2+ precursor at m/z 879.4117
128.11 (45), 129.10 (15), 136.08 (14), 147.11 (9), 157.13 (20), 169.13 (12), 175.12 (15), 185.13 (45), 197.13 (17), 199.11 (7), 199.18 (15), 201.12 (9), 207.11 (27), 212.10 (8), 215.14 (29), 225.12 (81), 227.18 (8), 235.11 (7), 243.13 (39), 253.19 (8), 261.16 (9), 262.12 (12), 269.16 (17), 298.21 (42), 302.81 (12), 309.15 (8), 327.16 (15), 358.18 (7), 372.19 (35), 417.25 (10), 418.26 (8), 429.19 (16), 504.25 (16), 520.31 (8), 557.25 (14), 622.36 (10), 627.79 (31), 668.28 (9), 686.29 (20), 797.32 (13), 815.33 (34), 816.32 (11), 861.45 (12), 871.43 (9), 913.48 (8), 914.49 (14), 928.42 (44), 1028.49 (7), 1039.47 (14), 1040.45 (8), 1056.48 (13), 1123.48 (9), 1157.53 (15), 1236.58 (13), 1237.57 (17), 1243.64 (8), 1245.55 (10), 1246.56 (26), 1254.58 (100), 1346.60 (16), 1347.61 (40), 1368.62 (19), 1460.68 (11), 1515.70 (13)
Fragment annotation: 269.16 = y2 +HI; 429.19 = y3 +C(+57.02); 557.25 = y4 +Q; 686.29 = y5 +E; 815.33 = y6 +E; 928.42 = y7 +L; 1056.48 = y8 +Q; 1157.53 = y9 +T; 1254.58 = y10 +P; 627.79 = y10 2+; 1368.62 = y11 +N; 1515.70 = y12 +F; 243.13 = b2 +(+42.01)-LS; 504.25 = b4 +FN; 668.28 = y5-H2O; 797.32 = y6-H2O; 1236.58 = y10-H2O; 225.12 = b2-H2O; 372.19 = b3-H2O; 128.11 = a1; 215.14 = a2; 199.11 = int. PT; 207.11 = int. SF-CO; 212.10 = int. NP; 235.11 = int. SF; 262.12 = int. FN; 309.15 = int. PTQ-H2O; 327.16 = int. PTQ
Proposed peptides:
* (+42.01)-LSFNPTQLEEQC(+57.02)HI 0.85
PTMs: acetylation on the N-terminus and carbamidomethylation on C12
Molecular formula: C76H116N20O26S
Calculated mass: 1756.8090 Da
Matched intensity: 58%
Backbone bonds with an ion: 11 of 13
Protein: Beta-lactoglobulin (LGB, P02754)
Position in protein: 165-178
Species: Bos taurus
Observed mass: 1756.809 Da
Order not shown by the fragments: L1-S2, H13-I14

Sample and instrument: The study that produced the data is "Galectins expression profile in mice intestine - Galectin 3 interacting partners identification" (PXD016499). Sample: Mus musculus. Sample details: strain: C57BL/6; material: jejunum enterocytes. The digest was prepared with trypsin. Note that fragmentation was by HCD.